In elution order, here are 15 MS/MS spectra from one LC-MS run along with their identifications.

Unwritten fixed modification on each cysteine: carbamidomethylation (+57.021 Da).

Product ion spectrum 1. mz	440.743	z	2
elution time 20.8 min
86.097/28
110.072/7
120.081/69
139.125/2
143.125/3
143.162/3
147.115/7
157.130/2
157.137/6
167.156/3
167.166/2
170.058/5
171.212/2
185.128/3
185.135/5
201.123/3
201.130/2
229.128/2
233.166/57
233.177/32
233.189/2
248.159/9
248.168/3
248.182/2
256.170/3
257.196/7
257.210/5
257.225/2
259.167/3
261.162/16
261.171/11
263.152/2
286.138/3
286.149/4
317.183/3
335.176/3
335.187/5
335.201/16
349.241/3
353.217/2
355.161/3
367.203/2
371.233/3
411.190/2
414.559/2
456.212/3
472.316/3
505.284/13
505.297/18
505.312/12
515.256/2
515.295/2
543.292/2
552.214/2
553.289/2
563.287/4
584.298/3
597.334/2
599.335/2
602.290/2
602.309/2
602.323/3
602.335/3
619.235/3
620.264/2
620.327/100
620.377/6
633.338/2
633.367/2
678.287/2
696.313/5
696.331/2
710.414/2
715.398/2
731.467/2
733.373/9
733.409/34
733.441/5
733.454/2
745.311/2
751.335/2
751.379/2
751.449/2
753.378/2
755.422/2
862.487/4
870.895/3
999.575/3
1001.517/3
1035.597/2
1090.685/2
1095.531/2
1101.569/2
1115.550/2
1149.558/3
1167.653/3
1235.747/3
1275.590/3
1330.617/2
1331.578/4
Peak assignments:
y1	147.115
y2	248.159
y3	335.187
y5	505.297
y6	620.327
y7	733.409
y7^2	367.203
b2	261.162
y3-H2O	317.183
y6-H2O	602.309
y7-H2O	715.398
a2	233.166
int. IS	201.123
int. LDG	286.138
L/I immonium	86.097
F immonium	120.081
Shortlist:
1. FLDGISTK (99%)
Modifications: none
Elemental formula: C40H65N9O13
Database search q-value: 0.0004

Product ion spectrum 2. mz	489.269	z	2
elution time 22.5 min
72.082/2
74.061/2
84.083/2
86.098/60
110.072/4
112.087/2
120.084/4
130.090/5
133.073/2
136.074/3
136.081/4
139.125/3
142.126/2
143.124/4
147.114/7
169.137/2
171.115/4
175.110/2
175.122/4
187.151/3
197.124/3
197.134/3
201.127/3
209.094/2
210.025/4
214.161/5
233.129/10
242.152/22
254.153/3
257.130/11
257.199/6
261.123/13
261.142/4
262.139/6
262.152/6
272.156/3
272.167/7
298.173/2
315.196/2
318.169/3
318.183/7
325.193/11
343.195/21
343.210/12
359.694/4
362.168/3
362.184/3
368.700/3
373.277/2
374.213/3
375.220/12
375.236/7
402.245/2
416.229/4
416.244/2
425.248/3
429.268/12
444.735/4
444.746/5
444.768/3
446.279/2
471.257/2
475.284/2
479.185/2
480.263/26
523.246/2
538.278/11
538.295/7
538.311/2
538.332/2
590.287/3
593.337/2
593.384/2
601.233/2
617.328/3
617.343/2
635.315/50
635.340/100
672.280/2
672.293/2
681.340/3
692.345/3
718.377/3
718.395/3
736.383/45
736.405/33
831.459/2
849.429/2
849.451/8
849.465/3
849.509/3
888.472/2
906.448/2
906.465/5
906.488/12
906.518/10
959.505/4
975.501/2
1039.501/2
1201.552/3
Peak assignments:
y1	147.114
y2	262.139
y3	375.220
y4	538.295
y5	635.340
y5^2	318.169
y6	736.383
y6^2	368.700
y7	849.465
y8	906.488
b3	242.152
b4	343.195
y5-H2O	617.328
y6-H2O	718.377
y6-H2O^2	359.694
y7-H2O	831.459
y7-H2O^2	416.229
y8-H2O	888.472
y8-H2O^2	444.746
b4-H2O	325.193
p-H2O^2	480.263
int. PY-CO	233.129
int. PY	261.123
int. TPY	362.168
T immonium	74.061
L/I immonium	86.098
Y immonium	136.074
Shortlist:
1. AGLTPYLDK (99%)
Modifications: none
Elemental formula: C45H72N10O14
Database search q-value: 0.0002

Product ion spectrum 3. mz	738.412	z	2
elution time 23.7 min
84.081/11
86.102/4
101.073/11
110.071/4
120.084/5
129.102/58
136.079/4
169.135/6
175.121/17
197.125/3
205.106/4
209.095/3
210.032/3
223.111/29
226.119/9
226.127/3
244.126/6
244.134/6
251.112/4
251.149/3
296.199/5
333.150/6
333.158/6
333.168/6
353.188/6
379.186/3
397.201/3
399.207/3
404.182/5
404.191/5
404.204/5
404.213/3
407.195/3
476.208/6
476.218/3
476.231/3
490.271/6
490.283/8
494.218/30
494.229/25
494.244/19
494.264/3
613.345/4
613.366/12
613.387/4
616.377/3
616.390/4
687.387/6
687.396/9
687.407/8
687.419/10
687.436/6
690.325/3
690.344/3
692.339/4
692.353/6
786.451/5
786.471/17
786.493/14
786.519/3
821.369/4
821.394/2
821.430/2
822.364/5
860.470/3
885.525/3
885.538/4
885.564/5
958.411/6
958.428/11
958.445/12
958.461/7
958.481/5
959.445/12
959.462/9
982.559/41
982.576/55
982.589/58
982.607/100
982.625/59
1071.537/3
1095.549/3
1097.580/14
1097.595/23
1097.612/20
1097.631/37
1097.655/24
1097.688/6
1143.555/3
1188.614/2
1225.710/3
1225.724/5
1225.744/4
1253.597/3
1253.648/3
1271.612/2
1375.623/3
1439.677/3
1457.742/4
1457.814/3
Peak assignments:
y1	175.121
y5	616.377
y6	687.419
y7	786.493
y8	885.564
y9	982.607
y10	1097.631
y11	1225.724
y11^2	613.366
b4	494.229
b6	690.344
b11	1188.614
b4-H2O	476.218
b10-H2O	1071.537
a2	223.111
int. PVV	296.199
int. YKD	407.195
K-NH3 immonium	84.081
Shortlist:
1. SYKDPVVATQVLR (99%)
Modifications: none
Elemental formula: C66H110N18O20
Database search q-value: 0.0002
From protein: Secreted protein (SGL43_03765, A0ABN8V2H2)

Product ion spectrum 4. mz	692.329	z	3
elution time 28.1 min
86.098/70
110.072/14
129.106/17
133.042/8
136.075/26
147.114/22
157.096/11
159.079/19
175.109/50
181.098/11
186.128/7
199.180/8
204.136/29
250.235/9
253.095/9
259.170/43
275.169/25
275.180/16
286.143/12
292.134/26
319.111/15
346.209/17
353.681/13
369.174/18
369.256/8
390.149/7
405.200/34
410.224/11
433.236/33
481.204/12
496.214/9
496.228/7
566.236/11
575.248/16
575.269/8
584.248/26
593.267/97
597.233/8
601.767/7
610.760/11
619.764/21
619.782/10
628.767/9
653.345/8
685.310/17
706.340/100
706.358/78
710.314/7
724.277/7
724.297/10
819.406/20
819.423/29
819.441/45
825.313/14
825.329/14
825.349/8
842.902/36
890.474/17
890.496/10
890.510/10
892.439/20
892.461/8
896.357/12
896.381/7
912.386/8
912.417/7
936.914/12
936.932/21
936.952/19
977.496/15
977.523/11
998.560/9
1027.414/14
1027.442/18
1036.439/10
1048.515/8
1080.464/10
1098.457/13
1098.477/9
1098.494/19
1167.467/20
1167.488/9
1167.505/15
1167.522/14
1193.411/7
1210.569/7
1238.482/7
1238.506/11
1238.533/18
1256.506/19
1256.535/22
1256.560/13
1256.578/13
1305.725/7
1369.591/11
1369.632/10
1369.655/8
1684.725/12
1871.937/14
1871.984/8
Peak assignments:
y1	147.114
y2	204.136
y3	275.169
y4	346.209
y5	433.236
y6	593.267
y7	706.358
y7^2	353.681
y8	819.441
y8^2	410.224
y9	890.474
y10	977.496
y19^2	936.932
b9	912.417
b10	1027.442
b11	1098.477
b13	1256.535
b13^2	628.767
b14	1369.632
b14^2	685.310
y6-H2O	575.269
b3-H2O	286.143
b11-H2O	1080.464
b12-H2O	1167.488
b12-H2O^2	584.248
b13-H2O	1238.533
b13-H2O^2	619.764
a2	175.109
int. DH	253.095
int. DHDL	481.204
L/I immonium	86.098
H immonium	110.072
C(cam) immonium	133.042
Shortlist:
1. TTTGADHDLDASALLCSAAGK (99%)
Modifications: only the fixed ones
Elemental formula: C84H139N25O34S
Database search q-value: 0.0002

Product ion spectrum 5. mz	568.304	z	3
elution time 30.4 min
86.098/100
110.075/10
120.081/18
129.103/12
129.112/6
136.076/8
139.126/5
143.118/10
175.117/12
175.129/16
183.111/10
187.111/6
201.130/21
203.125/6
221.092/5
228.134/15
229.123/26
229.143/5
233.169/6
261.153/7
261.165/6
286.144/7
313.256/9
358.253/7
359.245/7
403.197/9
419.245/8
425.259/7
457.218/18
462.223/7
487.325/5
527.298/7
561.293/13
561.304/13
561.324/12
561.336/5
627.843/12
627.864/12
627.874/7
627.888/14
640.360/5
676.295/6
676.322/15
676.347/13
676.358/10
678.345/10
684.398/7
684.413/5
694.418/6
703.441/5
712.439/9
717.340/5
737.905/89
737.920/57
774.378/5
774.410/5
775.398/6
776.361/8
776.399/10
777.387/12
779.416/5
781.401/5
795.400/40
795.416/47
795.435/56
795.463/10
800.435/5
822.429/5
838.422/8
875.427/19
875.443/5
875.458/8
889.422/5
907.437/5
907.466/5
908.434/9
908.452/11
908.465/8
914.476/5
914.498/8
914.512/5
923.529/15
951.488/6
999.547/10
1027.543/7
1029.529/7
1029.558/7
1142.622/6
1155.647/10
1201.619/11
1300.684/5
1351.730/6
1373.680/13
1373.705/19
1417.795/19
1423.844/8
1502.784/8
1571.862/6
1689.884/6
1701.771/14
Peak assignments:
y1	175.117
y4	462.223
y5	561.304
y6	676.322
y9	999.547
y10	1155.647
y11^2	627.864
y12	1417.795
y13^2	737.905
y14^2	795.416
b3	286.144
b8	914.512
b10	1142.622
L/I immonium	86.098
R immonium	129.112
Y immonium	136.076
Shortlist:
1. LDGYVRPLLDVSAER (99%)
Modifications: none
Elemental formula: C75H123N21O24
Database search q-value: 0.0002

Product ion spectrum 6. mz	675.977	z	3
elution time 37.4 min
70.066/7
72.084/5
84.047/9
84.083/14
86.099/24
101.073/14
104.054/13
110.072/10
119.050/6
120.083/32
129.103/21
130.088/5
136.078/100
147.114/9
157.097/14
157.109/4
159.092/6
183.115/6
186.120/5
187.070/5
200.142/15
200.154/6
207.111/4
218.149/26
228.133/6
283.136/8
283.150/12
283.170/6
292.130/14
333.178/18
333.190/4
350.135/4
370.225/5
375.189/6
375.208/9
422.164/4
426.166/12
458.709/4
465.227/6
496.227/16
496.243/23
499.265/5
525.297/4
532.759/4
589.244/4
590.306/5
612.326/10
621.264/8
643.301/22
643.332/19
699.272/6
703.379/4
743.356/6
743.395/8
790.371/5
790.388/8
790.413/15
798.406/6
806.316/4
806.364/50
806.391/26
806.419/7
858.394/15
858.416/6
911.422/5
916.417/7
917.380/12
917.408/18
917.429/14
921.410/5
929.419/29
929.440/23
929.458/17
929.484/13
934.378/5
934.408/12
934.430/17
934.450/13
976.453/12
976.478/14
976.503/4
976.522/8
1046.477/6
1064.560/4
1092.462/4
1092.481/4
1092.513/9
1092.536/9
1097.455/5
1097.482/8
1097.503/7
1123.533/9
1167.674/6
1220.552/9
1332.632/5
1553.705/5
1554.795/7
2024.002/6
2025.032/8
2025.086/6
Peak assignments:
y1	147.114
y2	218.149
y3	333.178
y4	496.243
y5	643.301
y6	806.364
y7	934.430
y8	1097.503
y15^2	921.410
b6	612.326
b8	858.394
b9	929.440
b9^2	465.227
b10	1092.513
b11	1220.552
y1-H2O	129.103
y1-NH3	130.088
y7-H2O	916.417
y7-NH3	917.408
y7-H2O^2	458.709
b9-H2O	911.422
a2	157.097
int. DA	187.070
int. YQ	292.130
int. DAY	350.135
int. FYD	426.166
P immonium	70.066
L/I immonium	86.099
M immonium	104.054
F immonium	120.083
Y immonium	136.078
Shortlist:
1. SPGKELMDAYQYFYDAK (99%)
Modifications: none
Elemental formula: C93H132N20O29S
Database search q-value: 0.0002
From protein: Secreted protein (SGL43_03765, A0ABN8V2H2)

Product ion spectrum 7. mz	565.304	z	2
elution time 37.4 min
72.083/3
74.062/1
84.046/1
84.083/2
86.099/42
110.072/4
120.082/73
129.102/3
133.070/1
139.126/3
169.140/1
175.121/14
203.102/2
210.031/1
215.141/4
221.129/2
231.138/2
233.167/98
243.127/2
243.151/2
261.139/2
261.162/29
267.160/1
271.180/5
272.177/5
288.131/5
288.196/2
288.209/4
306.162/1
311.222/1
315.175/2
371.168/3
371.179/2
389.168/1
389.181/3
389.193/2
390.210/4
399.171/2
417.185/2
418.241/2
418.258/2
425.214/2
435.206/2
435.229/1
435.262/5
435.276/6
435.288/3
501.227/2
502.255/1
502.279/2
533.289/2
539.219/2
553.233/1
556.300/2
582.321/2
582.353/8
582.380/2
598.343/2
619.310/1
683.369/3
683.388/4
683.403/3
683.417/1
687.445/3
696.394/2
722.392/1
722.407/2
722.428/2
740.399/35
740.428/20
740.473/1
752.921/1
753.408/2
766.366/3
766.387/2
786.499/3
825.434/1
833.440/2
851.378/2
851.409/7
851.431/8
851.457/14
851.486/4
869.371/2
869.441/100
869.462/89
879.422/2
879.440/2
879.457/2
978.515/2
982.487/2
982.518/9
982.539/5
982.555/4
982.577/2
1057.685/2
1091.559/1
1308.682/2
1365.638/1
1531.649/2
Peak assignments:
y1	175.121
y2	288.209
y3	435.276
y4	582.353
y5	683.388
y6	740.399
y7	869.462
y7^2	435.229
y8	982.539
b2	261.162
b3	390.210
y2-NH3	271.180
y3-NH3	418.241
y6-H2O	722.392
y7-H2O	851.431
b2-H2O	243.151
a2	233.167
p-H2O^2	556.300
T immonium	74.062
E-H2O immonium	84.046
L/I immonium	86.099
F immonium	120.082
Shortlist:
1. FIEGTFFLR (99%)
Modifications: none
Elemental formula: C56H80N12O13
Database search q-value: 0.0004

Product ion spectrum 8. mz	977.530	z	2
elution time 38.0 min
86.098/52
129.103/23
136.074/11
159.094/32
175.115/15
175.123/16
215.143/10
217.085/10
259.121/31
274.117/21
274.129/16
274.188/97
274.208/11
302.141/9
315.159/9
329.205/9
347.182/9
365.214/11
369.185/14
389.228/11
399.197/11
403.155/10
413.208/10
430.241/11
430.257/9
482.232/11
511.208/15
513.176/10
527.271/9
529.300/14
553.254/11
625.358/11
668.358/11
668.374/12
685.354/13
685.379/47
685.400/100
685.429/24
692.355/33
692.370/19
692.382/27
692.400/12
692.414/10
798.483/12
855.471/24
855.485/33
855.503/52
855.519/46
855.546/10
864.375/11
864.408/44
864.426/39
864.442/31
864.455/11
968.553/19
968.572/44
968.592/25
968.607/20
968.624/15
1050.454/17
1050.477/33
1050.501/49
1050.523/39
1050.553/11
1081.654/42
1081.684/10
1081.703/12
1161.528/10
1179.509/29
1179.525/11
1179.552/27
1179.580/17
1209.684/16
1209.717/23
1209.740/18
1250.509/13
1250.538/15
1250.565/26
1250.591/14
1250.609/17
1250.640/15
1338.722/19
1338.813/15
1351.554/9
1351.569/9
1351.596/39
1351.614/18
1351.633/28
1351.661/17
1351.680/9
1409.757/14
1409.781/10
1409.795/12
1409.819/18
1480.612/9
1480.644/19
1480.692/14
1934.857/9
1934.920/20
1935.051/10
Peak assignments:
y2	274.188
y6	685.400
y7	798.483
y8	855.503
y9	968.592
y10	1081.684
y11	1209.740
y13	1409.819
y6-NH3	668.374
L/I immonium	86.098
Shortlist:
1. NSLTEAEQLLGIPAKDVR (90%)
Modifications: none
Elemental formula: C84H144N24O29
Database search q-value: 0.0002
From protein: Xaa-Pro aminopeptidase (SGL43_03984, A0ABM9H046)
Likely interfering peptide: WSISETAEWGDYVTGPR (2+, m/z 977.45): b2 274.117, y4 430.241, y6 692.370, y8 864.426, y9 1050.501, y10 1179.552, y11 1250.591, y12 1351.633

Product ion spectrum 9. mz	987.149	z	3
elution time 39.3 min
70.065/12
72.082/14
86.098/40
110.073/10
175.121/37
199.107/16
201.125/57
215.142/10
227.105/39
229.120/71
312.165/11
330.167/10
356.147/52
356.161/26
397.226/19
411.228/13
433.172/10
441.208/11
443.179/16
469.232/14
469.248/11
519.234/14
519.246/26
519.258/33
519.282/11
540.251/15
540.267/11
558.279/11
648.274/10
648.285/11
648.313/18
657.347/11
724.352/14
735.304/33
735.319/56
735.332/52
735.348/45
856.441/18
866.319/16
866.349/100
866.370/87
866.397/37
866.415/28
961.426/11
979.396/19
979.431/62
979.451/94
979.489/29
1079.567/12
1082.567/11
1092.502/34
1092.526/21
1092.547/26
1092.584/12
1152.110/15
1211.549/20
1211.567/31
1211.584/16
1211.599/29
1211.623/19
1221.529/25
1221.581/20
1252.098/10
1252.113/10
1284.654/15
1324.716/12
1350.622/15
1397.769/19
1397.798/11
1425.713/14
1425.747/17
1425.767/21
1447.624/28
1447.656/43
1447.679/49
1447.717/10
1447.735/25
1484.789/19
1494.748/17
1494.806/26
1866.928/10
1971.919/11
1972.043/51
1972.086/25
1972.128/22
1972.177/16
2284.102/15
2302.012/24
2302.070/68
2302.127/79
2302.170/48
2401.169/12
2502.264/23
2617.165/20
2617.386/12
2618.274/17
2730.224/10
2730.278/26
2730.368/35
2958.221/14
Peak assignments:
y1	175.121
y4	519.258
y5	648.285
y6	735.332
y7	866.370
y8	979.451
y9	1092.526
y10	1221.581
y11	1350.622
y12	1447.679
y12^2	724.352
y22^2	1252.113
y23	2618.274
b2	229.120
b5	558.279
b6	657.347
b13	1425.767
y8-H2O	961.426
b5-H2O	540.267
b14-H2O	1494.806
a2	201.125
a13	1397.769
int. LDT	330.167
int. PEE	356.147
int. SPEE	443.179
int. PEEI	469.232
P immonium	70.065
V immonium	72.082
L/I immonium	86.098
Shortlist:
1. VELDTVPLRDSSLSPEEILMSESQER (99%)
Modifications: none
Elemental formula: C124H207N33O48S
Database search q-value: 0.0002
From protein: Phosphoribosylformylglycinamidine synthase subunit PurL (purL, A0ABM9GZF7)

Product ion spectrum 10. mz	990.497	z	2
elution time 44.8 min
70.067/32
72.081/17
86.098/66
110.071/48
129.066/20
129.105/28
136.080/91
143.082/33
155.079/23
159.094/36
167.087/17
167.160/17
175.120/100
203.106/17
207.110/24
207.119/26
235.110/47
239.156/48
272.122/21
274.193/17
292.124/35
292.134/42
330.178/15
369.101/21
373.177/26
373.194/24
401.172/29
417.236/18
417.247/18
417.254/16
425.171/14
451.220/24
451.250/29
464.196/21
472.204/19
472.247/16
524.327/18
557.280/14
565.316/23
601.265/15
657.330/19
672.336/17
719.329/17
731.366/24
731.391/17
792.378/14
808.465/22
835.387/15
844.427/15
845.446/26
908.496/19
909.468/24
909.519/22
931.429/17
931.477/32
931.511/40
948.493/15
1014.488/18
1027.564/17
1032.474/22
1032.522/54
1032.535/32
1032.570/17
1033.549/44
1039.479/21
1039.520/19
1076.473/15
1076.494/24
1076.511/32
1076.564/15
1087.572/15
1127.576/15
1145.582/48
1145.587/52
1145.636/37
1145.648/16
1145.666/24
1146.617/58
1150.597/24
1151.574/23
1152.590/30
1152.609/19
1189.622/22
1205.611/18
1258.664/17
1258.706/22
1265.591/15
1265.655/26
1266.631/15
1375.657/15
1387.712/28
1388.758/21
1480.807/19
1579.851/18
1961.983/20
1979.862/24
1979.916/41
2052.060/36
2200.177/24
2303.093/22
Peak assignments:
y1	175.120
y3	417.247
y6	731.366
y8	931.477
y9	1032.535
y10	1145.636
y11	1258.706
b2	235.110
b3	292.134
b8	835.387
a2	207.110
L/I immonium	86.098
Shortlist:
1. YAGATEELLTSLQADLER (99%)
Modifications: none
Elemental formula: C85H138N22O32
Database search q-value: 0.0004
From protein: Phosphoenolpyruvate carboxylase (ppc, A0ABN8VBQ7)

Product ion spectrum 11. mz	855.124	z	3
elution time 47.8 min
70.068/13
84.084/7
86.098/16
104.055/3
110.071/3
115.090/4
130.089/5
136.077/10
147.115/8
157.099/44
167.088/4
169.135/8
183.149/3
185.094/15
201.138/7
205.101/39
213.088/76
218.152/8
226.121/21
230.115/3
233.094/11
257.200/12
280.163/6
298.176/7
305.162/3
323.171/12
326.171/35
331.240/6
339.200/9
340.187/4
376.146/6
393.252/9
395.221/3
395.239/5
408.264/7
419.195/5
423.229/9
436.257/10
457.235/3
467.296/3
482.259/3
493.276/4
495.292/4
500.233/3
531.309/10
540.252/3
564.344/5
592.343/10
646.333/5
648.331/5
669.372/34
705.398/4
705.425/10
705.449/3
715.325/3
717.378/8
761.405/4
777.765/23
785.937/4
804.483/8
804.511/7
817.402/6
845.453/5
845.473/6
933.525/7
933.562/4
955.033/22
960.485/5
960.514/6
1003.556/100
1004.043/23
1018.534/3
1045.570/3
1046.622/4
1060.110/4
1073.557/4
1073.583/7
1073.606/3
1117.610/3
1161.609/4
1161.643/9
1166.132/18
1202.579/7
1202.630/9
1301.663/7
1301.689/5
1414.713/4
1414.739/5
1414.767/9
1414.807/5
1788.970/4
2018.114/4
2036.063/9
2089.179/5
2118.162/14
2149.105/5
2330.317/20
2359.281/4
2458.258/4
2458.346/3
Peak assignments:
y1	147.115
y2	218.152
y3	331.240
y5	531.309
y6	646.333
y7	717.378
y8	845.473
y9	960.514
y10	1073.583
y11	1202.630
y12	1301.689
y13	1414.767
y15^2	785.937
y18^2	955.033
y19^2	1003.556
y20^2	1060.110
y21^2	1117.610
y22^2	1166.132
y22^3	777.765
b2	233.094
b5-H2O	540.252
a2	205.101
int. PPQ	323.171
int. PDL	326.171
int. PQI	339.200
int. LPPQ	436.257
int. PPQIG	493.276
int. PQIGV	495.292
int. PPQIGV	592.343
int. PDLPPQ	648.331
P immonium	70.068
L/I immonium	86.098
M immonium	104.055
Shortlist:
1. TMPDLPPQIGVLVELDKADAELAK (99%)
Modifications: none
Elemental formula: C114H191N27O37S
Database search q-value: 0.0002
From protein: Elongation factor Ts (tsf, A0ABM9GP53)

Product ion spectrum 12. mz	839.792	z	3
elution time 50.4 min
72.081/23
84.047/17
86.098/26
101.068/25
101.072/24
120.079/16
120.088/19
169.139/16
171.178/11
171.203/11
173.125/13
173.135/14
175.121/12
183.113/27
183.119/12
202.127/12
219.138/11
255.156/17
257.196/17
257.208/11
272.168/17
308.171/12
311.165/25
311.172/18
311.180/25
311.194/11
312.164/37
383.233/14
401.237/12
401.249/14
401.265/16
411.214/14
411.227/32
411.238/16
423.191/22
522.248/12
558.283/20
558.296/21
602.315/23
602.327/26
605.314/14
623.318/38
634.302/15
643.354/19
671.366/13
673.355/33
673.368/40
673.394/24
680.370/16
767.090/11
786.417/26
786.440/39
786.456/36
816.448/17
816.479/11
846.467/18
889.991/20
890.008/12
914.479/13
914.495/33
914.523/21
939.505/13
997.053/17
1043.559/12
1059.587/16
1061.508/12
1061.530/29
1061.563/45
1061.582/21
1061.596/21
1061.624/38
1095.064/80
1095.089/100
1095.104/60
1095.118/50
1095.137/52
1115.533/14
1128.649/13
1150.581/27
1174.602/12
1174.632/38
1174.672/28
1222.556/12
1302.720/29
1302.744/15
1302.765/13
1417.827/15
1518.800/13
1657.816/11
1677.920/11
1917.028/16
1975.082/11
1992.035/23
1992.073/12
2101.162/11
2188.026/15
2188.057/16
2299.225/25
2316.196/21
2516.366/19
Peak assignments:
y1	175.121
y2	272.168
y6	602.327
y7	673.368
y8	786.440
y9	914.495
y10	1061.582
y11	1174.672
y12	1302.744
y14	1518.800
y15^2	816.448
y16^2	889.991
y18^2	997.053
y20^2	1095.104
y10-H2O	1043.559
y12-NH3^2	643.354
y18-H2O	1975.082
y21-H2O	2299.225
b2-H2O	183.113
b3-H2O	311.172
a2	173.125
int. PVDV	411.227
int. PVDVF	558.296
V immonium	72.081
L/I immonium	86.098
Q immonium	101.072
F immonium	120.079
Shortlist:
1. VTQPVDVFITDKLFQLASTAAPR (99%)
Modifications: none
Elemental formula: C115H185N29O34
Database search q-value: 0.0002
From protein: 2-C-methyl-D-erythritol 4-phosphate cytidylyltransferase (ispD, A0ABM9GVI3)

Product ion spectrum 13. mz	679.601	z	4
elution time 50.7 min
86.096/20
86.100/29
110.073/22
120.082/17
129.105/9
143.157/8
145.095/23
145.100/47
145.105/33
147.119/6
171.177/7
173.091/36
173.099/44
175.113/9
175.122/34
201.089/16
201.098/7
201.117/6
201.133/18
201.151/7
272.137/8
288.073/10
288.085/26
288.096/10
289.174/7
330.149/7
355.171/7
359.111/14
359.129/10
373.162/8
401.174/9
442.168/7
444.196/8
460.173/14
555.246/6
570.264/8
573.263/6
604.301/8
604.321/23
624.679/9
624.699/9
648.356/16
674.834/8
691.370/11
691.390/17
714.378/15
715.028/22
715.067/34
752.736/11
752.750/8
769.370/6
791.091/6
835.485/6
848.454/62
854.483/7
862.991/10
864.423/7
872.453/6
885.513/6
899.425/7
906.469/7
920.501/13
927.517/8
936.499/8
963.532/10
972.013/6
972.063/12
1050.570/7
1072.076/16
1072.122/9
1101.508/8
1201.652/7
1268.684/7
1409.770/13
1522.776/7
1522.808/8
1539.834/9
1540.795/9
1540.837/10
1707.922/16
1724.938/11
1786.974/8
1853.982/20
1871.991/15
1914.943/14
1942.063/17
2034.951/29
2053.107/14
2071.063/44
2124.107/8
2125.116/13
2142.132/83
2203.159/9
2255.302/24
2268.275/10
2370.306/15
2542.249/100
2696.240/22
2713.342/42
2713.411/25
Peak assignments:
y1	175.122
y5	604.321
y12^2	714.378
y13	1540.837
y15	1724.938
y15^2	862.991
y16	1871.991
y16^2	936.499
y16^3	624.679
y17^3	648.356
y18^3	691.370
y19^2	1072.076
y20^3	752.750
y21^3	791.091
y23^3	848.454
b2	173.091
b5	460.173
y3-NH3^2	201.117
y13-H2O	1522.808
y15-NH3	1707.922
y15-NH3^2	854.483
y16-H2O	1853.982
y16-H2O^2	927.517
y17-NH3^2	963.532
y19-H2O	2125.116
b6-H2O	555.246
a2	145.095
int. GDD	288.085
L/I immonium	86.096
F immonium	120.082
Shortlist:
1. TAGDDIAEAFALLGIRPVWDDASRR (99%)
Modifications: none
Elemental formula: C119H187N35O38
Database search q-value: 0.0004

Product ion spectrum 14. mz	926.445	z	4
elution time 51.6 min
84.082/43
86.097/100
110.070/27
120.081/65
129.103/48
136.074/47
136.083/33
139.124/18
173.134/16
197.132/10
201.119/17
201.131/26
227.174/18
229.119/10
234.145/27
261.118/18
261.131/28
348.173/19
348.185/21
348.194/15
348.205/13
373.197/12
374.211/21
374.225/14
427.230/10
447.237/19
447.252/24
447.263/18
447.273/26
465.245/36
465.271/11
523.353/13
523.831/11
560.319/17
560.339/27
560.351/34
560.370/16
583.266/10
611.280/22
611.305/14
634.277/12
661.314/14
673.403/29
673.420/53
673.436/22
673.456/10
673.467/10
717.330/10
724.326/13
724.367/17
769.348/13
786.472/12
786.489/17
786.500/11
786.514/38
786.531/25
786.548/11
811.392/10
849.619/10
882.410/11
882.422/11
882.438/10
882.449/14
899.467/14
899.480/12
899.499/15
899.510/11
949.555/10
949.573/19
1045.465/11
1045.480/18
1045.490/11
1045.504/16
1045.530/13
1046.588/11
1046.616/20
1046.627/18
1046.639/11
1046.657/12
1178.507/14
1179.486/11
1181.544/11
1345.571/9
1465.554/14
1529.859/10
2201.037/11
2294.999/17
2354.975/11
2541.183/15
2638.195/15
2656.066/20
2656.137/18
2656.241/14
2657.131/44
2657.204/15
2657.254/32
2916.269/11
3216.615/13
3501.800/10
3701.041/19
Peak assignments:
y2	234.145
y3	348.185
y4	447.252
y5	560.339
y6	673.420
y7	786.514
y8	949.573
y9	1046.627
b5	611.280
b6	724.367
b7	811.392
b8	882.438
b9	1045.504
b23	2657.131
y1-H2O	129.103
K-NH3 immonium	84.082
L/I immonium	86.097
F immonium	120.081
Y immonium	136.074
Shortlist:
1. FDKGYISAYFATDMERMEASLDDPYILIVNSK (90%)
Modifications: none
Elemental formula: C167H252N38O53S2
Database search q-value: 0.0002
From protein: Chaperonin GroEL (groL, A0A423V5M7)

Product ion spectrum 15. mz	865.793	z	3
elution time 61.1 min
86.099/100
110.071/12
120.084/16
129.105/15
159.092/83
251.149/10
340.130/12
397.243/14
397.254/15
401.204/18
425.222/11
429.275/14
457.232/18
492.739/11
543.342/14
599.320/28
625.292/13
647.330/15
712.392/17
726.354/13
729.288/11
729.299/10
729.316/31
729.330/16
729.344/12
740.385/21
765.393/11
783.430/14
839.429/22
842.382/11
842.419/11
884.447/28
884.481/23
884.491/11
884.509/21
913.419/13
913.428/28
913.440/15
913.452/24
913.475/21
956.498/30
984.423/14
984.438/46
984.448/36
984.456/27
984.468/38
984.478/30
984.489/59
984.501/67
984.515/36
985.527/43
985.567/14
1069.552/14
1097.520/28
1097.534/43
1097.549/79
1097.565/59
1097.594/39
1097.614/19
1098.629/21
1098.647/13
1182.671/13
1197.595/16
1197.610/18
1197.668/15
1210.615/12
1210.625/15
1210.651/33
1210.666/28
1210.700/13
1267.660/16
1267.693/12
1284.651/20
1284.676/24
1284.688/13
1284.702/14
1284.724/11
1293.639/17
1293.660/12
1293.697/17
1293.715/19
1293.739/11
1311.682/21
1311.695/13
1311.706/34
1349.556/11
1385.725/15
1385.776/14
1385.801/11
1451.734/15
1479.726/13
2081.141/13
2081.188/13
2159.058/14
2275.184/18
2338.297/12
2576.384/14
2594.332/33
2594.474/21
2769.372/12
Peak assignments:
y3	397.254
y5	599.320
y6	712.392
y7	783.430
y8	884.481
y9	985.527
y10	1098.629
y11	1284.688
y12	1385.725
b6	729.316
b8	913.440
b9	984.478
b9^2	492.739
b10	1097.565
b11	1210.651
b12	1311.695
y11-NH3	1267.660
b12-H2O	1293.697
b13-H2O^2	740.385
L/I immonium	86.099
H immonium	110.071
W immonium	159.092
Shortlist:
1. AQREEDLAALLTWLTTALSDHIK (99%)
Modifications: none
Elemental formula: C115H187N31O37
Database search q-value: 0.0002
From protein: Chaperone protein HtpG (htpG, A0ABN8V391)

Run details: organism=Streptomyces globisporus. Sample conditions: material: mycelium; setting: rhizosphere isolate of wild medicinal plants; medium: ISP-4 broth; time: 3 days growth; extract: intracellular proteins, tryptic digest. The enzyme used for digestion was trypsin. The spectra were recorded on TripleTOF 5600.